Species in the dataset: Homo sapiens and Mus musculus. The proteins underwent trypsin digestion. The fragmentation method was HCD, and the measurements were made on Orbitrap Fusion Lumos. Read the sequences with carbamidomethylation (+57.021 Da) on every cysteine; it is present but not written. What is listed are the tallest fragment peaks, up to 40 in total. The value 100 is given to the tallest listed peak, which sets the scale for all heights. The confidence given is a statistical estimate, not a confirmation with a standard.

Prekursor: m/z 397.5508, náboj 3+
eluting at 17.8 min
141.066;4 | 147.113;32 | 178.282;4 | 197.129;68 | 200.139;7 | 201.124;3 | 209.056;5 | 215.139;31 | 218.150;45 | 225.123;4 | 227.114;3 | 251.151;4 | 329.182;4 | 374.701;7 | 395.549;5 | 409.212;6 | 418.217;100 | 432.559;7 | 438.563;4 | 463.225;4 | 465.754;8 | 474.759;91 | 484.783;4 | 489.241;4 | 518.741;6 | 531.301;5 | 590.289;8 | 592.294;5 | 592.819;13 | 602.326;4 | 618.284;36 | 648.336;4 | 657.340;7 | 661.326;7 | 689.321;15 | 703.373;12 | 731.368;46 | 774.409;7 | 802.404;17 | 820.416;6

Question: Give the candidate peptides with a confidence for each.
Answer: EILSRGSTEAK [almost certain, 99%]

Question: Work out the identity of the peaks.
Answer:
147.113,y1
200.139,y2-H2O
201.124,y2-NH3
215.139,a2
218.150,y2
225.123,b2-H2O
329.182,y3-H2O
374.701,y7^2
409.212,y8-H2O^2
418.217,y8^2
465.754,y9-H2O^2
474.759,y9^2
531.301,y10^2
592.294,y6
731.368,y7-NH3

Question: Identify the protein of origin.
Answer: Kinetochore-associated protein DSN1 homolog (DSN1, Q9H410, Homo sapiens), residues 238 to 248.

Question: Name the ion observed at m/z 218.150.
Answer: That peak, m/z 218.150, is y2: the last 2 residues (AK), charge 1+.

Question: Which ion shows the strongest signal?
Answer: Assignment for m/z 418.217: y8^2, i.e. the last 8 residues (SRGSTEAK), charge 2+.

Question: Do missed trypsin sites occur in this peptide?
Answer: Total missed: 1 (after R5).